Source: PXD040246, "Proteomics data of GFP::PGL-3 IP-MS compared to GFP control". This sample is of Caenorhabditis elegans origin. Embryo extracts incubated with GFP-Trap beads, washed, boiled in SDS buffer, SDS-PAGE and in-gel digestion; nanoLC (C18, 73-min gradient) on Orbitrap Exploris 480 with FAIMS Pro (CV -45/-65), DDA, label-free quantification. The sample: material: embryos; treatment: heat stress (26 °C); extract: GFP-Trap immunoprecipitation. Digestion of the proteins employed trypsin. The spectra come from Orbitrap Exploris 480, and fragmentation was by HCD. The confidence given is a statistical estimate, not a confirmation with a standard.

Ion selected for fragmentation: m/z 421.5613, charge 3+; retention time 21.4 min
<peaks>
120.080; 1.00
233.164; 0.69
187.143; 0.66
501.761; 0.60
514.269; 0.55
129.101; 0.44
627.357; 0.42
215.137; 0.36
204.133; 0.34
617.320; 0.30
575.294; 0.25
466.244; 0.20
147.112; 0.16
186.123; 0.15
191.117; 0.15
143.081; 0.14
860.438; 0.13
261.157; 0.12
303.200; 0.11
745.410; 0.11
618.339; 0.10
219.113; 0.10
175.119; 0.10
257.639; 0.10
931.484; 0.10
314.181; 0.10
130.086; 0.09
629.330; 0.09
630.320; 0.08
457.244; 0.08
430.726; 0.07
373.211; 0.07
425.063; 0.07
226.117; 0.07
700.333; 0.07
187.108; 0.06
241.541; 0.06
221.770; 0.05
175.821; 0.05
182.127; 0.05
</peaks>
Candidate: LFAADKADQVGK
Est. probability: 99%
Other possibilities: none found
PTMs: none; Calculated mass: 1261.6667 Da; Mass error: -3.6 ppm; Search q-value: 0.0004; Stretches of unproven order: A7-Q9
Peak labels: 120.08 imm. F, 129.10 y1-H2O, 130.09 y1-NH3, 143.08 int. AA, 147.11 y1, 186.12 y2-H2O, 187.11 y2-NH3, 191.12 int. FA-CO, 204.13 y2, 219.11 int. FA, 233.16 a2, 261.16 b2, 303.20 y3, 314.18 b3-H2O, 373.21 y7(2+), 430.73 y8(2+), 457.24 y9-H2O(2+), 466.24 y9(2+), 501.76 y10(2+), 575.29 y11(2+), 617.32 y6, 629.33 b6-NH3, 745.41 y7, 860.44 y8, 931.48 y9